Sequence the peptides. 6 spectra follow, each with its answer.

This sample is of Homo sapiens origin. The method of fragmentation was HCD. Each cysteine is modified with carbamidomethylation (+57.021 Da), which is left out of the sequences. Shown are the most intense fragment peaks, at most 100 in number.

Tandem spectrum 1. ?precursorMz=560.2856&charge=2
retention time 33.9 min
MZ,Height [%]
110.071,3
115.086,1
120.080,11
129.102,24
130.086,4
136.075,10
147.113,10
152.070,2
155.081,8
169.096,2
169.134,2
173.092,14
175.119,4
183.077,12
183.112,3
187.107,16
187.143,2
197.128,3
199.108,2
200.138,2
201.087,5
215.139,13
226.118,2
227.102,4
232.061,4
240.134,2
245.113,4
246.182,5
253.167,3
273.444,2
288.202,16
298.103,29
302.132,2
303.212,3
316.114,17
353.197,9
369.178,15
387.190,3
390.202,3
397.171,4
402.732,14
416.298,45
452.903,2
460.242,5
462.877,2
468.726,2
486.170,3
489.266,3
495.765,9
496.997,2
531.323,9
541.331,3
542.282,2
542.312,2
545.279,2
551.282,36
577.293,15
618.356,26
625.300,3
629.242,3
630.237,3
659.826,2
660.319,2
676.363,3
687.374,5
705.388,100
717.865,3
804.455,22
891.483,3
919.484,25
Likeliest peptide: EADVSSDLRK - almost certain, 99%
Chemical formula: C45H78N14O19; Backbone bonds with an ion: 9 of 9; Observed mass: 1118.557 Da
Peak labels: 147.113 y(1); 303.212 y(2); 416.298 y(3); 531.323 y(4); 618.356 y(5); 705.388 y(6); 353.197 y(6)²⁺; 804.455 y(7); 402.732 y(7)²⁺; 919.484 y(8); 460.242 y(8)²⁺; 495.765 y(9)²⁺; 201.087 b(2); 316.114 b(3); 129.102 y(1)-H2O; 130.086 y(1)-NH3; 687.374 y(6)-H2O; 183.077 b(2)-H2O; 298.103 b(3)-H2O; 397.171 b(4)-H2O; 173.092 a(2); 551.282 precursor-H2O²⁺; 169.096 internal-VS-H2O; 187.107 internal-VS; 302.132 internal-DVS

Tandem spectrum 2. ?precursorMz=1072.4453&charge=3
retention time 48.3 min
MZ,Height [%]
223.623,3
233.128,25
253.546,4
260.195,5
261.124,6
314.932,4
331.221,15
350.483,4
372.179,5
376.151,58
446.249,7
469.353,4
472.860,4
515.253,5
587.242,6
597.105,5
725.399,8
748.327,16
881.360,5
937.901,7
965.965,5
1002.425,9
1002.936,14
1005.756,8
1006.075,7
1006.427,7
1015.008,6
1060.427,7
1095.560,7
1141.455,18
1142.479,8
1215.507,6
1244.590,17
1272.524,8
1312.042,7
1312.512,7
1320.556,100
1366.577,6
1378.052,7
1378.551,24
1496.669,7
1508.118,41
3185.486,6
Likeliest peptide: AQPYDPNFYDETYDYGGFTMMFDDRR selected as M+1 - highly likely, 90%
Chemical formula: C144H192N34O47S2; Backbone bonds with an ion: 9 of 25; Observed mass: 3214.314 Da (M+1 peak)
Peak labels: 331.221 y(2); 446.249 y(3); 223.623 y(3)²⁺; 748.327 y(12)²⁺; 937.901 y(15)²⁺; 1002.425 y(16)²⁺; 1141.455 y(18)²⁺; 1320.556 y(21)²⁺; 1378.052 y(22)²⁺; 1508.118 y(24)²⁺; 1312.042 y(21)-NH3²⁺; 233.128 internal-PY-CO; 261.124 internal-PY; 376.151 internal-PYD; 1378.551 y(22)²⁺ iso1

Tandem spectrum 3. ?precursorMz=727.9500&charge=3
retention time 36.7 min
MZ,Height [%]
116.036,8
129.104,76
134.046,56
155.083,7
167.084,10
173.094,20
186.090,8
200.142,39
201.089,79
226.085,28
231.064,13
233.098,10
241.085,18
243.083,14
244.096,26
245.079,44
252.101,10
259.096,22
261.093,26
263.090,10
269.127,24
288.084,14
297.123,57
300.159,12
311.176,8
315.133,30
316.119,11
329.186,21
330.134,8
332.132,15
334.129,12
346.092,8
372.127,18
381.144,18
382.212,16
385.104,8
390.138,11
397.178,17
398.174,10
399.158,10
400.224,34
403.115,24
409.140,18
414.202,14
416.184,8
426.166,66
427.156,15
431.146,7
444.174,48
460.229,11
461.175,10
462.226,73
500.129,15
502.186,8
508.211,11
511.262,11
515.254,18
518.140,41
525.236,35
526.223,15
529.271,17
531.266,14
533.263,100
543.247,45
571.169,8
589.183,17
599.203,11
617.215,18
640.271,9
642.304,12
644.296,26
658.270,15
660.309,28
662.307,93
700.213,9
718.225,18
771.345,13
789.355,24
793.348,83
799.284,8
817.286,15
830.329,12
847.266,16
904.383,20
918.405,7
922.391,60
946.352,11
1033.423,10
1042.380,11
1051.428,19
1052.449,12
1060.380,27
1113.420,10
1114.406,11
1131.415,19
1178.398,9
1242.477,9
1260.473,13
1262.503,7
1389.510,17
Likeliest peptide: ENAEVDGDDDAEEMEAKAED - almost certain, 99%
Chemical formula: C84H128N22O44S; Backbone bonds with an ion: 16 of 19; Observed mass: 2180.828 Da
Peak labels: 134.046 y(1); 263.090 y(2); 334.129 y(3); 462.226 y(4); 533.263 y(5); 662.307 y(6); 793.348 y(7); 397.178 y(7)²⁺; 922.391 y(8); 1051.428 y(9); 526.223 y(9)²⁺; 244.096 b(2); 315.133 b(3); 444.174 b(4); 543.247 b(5); 658.270 b(6); 830.329 b(8); 1060.380 b(10); 1131.415 b(11); 1260.473 b(12); 1389.510 b(13); 116.036 y(1)-H2O; 245.079 y(2)-H2O; 316.119 y(3)-H2O; 515.254 y(5)-H2O; 644.296 y(6)-H2O; 904.383 y(8)-H2O; 1033.423 y(9)-H2O; 226.085 b(2)-H2O; 297.123 b(3)-H2O; 426.166 b(4)-H2O; 427.156 b(4)-NH3; 525.236 b(5)-H2O; 640.271 b(6)-H2O; 1042.380 b(10)-H2O; 1113.420 b(11)-H2O; 416.184 a(4); 173.094 internal-AE-CO; 186.090 internal-NA; 200.142 internal-AK; 201.089 internal-AE; 231.064 internal-DD; 233.098 internal-EM-CO; 241.085 internal-EE-H2O; 243.083 internal-EM-H2O; 259.096 internal-EE; 261.093 internal-EM; 288.084 internal-DGD; 300.159 internal-AEV; 311.176 internal-EAK-H2O; 329.186 internal-EAK; 330.134 internal-AEE; 332.132 internal-MEA; 346.092 internal-DDD; 372.127 internal-EEM-H2O; 390.138 internal-EEM; 400.224 internal-EAKA; 403.115 internal-DGDD; 414.202 internal-NAEV; 431.146 internal-DDAE; 460.229 internal-MEAK; 461.175 internal-AEEM

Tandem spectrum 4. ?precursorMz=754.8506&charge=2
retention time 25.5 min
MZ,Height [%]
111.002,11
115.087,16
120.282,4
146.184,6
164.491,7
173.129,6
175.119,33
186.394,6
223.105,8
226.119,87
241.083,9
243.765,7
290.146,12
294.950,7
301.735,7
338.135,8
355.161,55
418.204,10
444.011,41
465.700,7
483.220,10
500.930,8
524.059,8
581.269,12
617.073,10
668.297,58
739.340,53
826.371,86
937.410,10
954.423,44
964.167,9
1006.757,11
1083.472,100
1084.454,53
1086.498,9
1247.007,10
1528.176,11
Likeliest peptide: LSPQEQSASYQDR - almost certain, 99%
Chemical formula: C62H97N19O25; Backbone bonds with an ion: 9 of 12; Observed mass: 1507.687 Da
Peak labels: 175.119 y(1); 290.146 y(2); 418.204 y(3); 581.269 y(4); 668.297 y(5); 739.340 y(6); 826.371 y(7); 954.423 y(8); 1083.472 y(9); 937.410 y(8)-NH3; 173.129 a(2); 226.119 internal-PQ; 355.161 internal-PQE; 483.220 internal-PQEQ

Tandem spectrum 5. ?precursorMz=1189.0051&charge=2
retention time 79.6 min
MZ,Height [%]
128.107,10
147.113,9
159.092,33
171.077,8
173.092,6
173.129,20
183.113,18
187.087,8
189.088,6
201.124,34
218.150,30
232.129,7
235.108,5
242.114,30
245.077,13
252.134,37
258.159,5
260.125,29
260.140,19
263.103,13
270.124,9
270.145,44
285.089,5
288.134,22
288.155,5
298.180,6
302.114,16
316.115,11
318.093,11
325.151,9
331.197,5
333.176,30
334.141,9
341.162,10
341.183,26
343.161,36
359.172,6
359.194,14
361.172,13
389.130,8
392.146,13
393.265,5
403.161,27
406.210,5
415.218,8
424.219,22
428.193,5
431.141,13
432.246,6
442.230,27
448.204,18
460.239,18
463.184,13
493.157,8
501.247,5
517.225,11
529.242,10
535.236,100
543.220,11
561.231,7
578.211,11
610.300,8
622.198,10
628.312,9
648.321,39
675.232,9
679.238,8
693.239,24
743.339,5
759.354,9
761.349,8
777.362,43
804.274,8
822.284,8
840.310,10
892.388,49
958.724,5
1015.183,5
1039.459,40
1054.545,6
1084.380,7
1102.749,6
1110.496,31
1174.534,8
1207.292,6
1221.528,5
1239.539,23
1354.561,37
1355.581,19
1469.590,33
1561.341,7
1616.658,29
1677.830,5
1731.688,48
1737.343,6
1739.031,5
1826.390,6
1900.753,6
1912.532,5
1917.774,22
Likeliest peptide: VTSATWDFDDEAFDEISDDAK - almost certain, 99%
Chemical formula: C103H145N23O42; Backbone bonds with an ion: 19 of 20; Observed mass: 2375.996 Da
Peak labels: 147.113 y(1); 218.150 y(2); 333.176 y(3); 448.204 y(4); 535.236 y(5); 648.321 y(6); 777.362 y(7); 892.388 y(8); 1039.459 y(9); 1110.496 y(10); 1239.539 y(11); 1354.561 y(12); 1469.590 y(13); 1616.658 y(14); 1731.688 y(15); 1917.774 y(16); 201.124 b(2); 288.155 b(3); 359.194 b(4); 460.239 b(5); 761.349 b(7); 517.225 y(5)-H2O; 759.354 y(7)-H2O; 1221.528 y(11)-H2O; 1900.753 y(16)-NH3; 183.113 b(2)-H2O; 270.145 b(3)-H2O; 341.183 b(4)-H2O; 442.230 b(5)-H2O; 628.312 b(6)-H2O; 743.339 b(7)-H2O; 173.129 a(2); 331.197 a(4); 432.246 a(5); 171.077 internal-TS-H2O; 173.092 internal-AT; 189.088 internal-TS; 235.108 internal-DF-CO; 242.114 internal-TSA-H2O; 245.077 internal-DE; 260.125 internal-TSA; 260.140 internal-TW-CO; 263.103 internal-DF; 270.124 internal-TW-H2O; 288.134 internal-TW; 302.114 internal-WD; 316.115 internal-DEA; 318.093 internal-SDD; 334.141 internal-AFD; 341.162 internal-ATW-H2O; 359.172 internal-ATW; 361.172 internal-TSAT; 389.130 internal-SDDA; 392.146 internal-FDE; 403.161 internal-TWD; 431.141 internal-DDEA; 463.184 internal-DEAF; 493.157 internal-DFDD; 159.092 Imm-W

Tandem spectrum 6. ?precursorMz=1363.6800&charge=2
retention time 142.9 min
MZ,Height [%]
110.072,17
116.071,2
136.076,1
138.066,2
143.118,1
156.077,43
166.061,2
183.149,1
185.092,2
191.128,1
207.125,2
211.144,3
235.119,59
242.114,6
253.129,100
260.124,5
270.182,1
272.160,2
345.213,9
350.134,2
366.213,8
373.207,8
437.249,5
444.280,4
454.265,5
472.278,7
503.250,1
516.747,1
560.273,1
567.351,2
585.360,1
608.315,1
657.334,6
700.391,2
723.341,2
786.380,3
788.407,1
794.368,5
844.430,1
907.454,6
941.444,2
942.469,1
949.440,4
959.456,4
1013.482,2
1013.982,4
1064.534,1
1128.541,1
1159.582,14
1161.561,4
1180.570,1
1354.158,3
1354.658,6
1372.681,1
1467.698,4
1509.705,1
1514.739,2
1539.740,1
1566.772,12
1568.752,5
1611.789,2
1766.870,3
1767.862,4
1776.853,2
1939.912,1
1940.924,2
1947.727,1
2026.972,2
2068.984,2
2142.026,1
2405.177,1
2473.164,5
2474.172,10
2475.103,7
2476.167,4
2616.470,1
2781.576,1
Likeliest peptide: TTGIVLDSGDGVTHNVPIYEGYALPH selected as M+1 - highly likely, 90%
Chemical formula: C122H185N31O40; Backbone bonds with an ion: 17 of 25; Observed mass: 2725.345 Da (M+1 peak)
Peak labels: 156.077 y(1); 253.129 y(2); 366.213 y(3); 437.249 y(4); 657.334 y(6); 786.380 y(7); 949.440 y(8); 1159.582 y(10); 1372.681 y(12); 1766.870 y(16); 941.444 y(17)²⁺; 1013.482 y(19)²⁺; 260.124 b(3); 373.207 b(4); 472.278 b(5); 585.360 b(6); 700.391 b(7); 844.430 b(9); 959.456 b(10); 1467.698 b(15); 1566.772 b(16); 2068.984 b(20); 1180.570 b(23)²⁺; 138.066 y(1)-H2O; 235.119 y(2)-H2O; 185.092 b(2)-H2O; 242.114 b(3)-H2O; 454.265 b(5)-H2O; 567.351 b(6)-H2O; 345.213 a(4); 444.280 a(5); 1354.158 precursor-H2O²⁺; 1354.658 precursor-NH3²⁺; 183.149 internal-PI-CO; 211.144 internal-PI; 270.182 internal-GIV; 272.160 internal-TGI; 350.134 internal-YEG; 503.250 internal-PIYE; 560.273 internal-PIYEG; 110.072 Imm-H; 136.076 Imm-Y; 1013.982 y(19)²⁺ iso1; 1767.862 y(16) iso1